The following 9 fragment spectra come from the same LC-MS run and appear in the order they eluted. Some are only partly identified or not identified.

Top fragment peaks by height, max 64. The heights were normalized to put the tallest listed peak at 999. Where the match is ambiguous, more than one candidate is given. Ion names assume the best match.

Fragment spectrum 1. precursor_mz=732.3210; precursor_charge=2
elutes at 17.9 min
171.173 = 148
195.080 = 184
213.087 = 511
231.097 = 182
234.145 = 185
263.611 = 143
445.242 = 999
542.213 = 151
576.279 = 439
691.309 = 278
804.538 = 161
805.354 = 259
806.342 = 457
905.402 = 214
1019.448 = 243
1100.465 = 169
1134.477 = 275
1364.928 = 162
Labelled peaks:
y2: 234.145
y4: 445.242
y5: 576.279
y6: 691.309
y7: 806.342
y8: 905.402
y9: 1019.448
y10: 1134.477
b2: 231.097
b2-H2O: 213.087
b5-NH3: 542.213
Proposed peptide: ETVDNVN(+0.98)DMPNSK (confidence 90%) or ETVDN(+0.98)VNDMPNSK (confidence 10%)
The fragments leave the site open.

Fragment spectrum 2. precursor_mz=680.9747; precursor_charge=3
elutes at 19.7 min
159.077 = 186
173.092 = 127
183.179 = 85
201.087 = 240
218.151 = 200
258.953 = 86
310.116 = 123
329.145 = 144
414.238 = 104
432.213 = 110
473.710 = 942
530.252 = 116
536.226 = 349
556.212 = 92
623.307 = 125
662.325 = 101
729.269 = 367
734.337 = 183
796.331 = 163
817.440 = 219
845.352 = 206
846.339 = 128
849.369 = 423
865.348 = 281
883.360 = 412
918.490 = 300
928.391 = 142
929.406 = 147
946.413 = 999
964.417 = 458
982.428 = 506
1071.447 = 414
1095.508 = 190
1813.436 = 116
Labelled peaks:
y2: 218.151
y7: 734.337
y8: 849.369
y9: 946.413
y9++: 473.710
y10++: 530.252
y12++: 623.307
b7: 796.331
b8: 883.360
b9: 982.428
b10: 1095.508
y9-H2O: 928.391
y9-NH3: 929.406
b8-H2O: 865.348
b9-H2O: 964.417
Proposed peptide: NNVTHDDSVLPN(+0.98)GNETDAK (confidence 85%)

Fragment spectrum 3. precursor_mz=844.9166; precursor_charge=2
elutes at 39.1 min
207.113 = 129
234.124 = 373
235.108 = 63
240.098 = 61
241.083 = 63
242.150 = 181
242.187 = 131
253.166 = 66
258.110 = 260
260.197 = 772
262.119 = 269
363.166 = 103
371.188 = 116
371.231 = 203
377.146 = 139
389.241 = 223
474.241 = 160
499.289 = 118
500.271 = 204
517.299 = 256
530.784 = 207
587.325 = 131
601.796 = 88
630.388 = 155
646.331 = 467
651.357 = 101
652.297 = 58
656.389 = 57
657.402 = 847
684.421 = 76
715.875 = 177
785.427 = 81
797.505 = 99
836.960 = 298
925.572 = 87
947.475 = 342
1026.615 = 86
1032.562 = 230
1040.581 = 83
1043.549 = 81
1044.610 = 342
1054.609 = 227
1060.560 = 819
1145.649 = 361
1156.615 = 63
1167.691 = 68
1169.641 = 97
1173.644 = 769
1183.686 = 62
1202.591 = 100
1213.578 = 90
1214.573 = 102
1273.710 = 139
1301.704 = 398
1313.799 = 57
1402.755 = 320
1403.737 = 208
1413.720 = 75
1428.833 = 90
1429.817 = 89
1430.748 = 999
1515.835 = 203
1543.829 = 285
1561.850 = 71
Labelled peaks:
y5: 652.297
y10: 1213.578
b2: 235.108
b3: 363.166
a2: 207.113
y10 isotope: 1214.573
Proposed peptide: AYQISFDLVDFENK (confidence 25%)

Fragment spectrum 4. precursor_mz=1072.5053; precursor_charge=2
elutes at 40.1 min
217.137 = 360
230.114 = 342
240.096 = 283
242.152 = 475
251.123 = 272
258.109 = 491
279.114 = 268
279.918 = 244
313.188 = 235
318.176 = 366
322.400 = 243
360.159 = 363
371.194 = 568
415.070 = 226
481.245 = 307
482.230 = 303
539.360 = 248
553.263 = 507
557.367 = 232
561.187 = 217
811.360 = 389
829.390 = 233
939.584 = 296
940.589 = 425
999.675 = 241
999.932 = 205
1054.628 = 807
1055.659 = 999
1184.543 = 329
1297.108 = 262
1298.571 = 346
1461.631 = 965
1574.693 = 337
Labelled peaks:
y3: 318.176
y7: 811.360
y10: 1184.543
y11: 1298.571
y12: 1461.631
y13: 1574.693
b2: 258.109
b3: 371.194
b2-H2O: 240.096
b4-H2O: 481.245
b4-NH3: 482.230
b5-NH3: 553.263
a2: 230.114
LQ internal: 242.152
LQA internal: 313.188
Proposed peptide: QELQAIYNELMNYTN(+0.98)GNK (confidence 80%) or QELQAIYNELMN(+0.98)YTNGNK (confidence 5%)
The fragments leave the site open.

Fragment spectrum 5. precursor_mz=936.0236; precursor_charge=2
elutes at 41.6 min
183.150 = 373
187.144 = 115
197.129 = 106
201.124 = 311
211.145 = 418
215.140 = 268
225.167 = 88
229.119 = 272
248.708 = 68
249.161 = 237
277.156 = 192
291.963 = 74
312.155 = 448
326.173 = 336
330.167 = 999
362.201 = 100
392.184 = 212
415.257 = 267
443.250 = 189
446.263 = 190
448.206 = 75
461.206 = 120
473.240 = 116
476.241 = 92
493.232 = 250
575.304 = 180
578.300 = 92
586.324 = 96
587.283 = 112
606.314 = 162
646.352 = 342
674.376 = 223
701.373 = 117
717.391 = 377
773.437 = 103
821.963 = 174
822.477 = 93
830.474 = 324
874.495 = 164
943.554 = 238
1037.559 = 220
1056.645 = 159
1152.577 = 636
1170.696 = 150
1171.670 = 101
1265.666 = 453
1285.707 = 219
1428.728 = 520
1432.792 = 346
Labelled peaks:
y3: 362.201
y4: 476.241
y6: 646.352
y7: 717.391
y8: 830.474
y9: 943.554
y10: 1056.645
y11: 1171.670
y12: 1285.707
y13: 1432.792
y14++: 773.437
y15++: 821.963
b2: 229.119
b3: 326.173
b5: 586.324
b12-NH3: 1265.666
a2: 201.124
DPLF internal: 473.240
PLFNN(+0.98) internal: 587.283
Proposed peptide: IDPLFNN(+0.98)IIIAGINSQK (confidence 70%) or IDPLFN(+0.98)NIIIAGINSQK (confidence 25%)
The fragments leave the site open.

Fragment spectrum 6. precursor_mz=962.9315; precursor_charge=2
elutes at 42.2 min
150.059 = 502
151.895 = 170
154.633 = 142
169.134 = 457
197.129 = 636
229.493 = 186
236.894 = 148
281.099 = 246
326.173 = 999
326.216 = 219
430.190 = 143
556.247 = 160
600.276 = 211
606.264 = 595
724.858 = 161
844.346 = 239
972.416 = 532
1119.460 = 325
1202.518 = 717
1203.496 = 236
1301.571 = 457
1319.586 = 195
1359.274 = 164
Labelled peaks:
y1: 150.059
y2: 281.099
y5: 606.264
b5: 600.276
b7: 844.346
b8: 972.416
b9: 1119.460
b11: 1319.586
b10-H2O: 1202.518
b10-NH3: 1203.496
b11-H2O: 1301.571
VP-CO internal: 169.134
VP internal: 197.129
PVE internal: 326.173
Proposed peptide: DSFHLDEQFTVPVEMM (confidence 90%)

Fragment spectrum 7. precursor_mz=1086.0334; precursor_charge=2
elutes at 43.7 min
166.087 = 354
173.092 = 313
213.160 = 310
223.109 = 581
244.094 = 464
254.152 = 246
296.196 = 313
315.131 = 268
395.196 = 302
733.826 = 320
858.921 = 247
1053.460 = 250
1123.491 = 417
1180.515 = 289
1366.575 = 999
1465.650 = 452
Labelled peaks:
y1: 166.087
y2: 223.109
y4: 395.196
b11: 1123.491
b12: 1180.515
b14: 1366.575
b15: 1465.650
TA internal: 173.092
VI internal: 213.160
GAD internal: 244.094
AGAD internal: 315.131
Proposed peptide: VSGSNTYDDLAGADVVIVTAGF (confidence 90%)

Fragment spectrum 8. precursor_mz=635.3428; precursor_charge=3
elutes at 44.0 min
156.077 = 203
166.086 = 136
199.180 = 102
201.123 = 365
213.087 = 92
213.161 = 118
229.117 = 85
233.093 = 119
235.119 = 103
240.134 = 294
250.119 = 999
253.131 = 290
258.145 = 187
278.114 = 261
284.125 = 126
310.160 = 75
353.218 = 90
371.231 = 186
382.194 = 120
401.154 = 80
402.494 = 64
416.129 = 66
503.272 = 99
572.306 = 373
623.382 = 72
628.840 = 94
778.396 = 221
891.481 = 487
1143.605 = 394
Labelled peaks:
y1: 156.077
y2: 253.131
y4: 503.272
y10: 1143.605
y10++: 572.306
y11++: 628.840
b2: 278.114
y2-H2O: 235.119
a2: 250.119
TV internal: 201.123
PD internal: 213.087
VL internal: 213.161
GTV-H2O internal: 240.134
GTV internal: 258.145
PDA internal: 284.125
GTVL internal: 371.231
LMH internal: 382.194
Proposed peptide: NYGTVLIPDALLMHLPH (confidence 90%)

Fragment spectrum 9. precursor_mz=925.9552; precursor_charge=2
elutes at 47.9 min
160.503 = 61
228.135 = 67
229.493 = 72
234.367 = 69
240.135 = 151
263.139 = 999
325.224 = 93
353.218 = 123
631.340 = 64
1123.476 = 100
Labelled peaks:
y2: 263.139
b2: 228.135
b9: 1123.476
PAA internal: 240.135
IPAA internal: 353.218
Proposed peptide: NLEDSYTNWIPAAIPF (confidence 60%)

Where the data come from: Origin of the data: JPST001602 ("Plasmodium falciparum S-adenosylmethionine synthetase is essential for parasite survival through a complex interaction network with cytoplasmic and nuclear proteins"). Proteins were subjected to digestion with trypsin. Peptides were fragmented with HCD.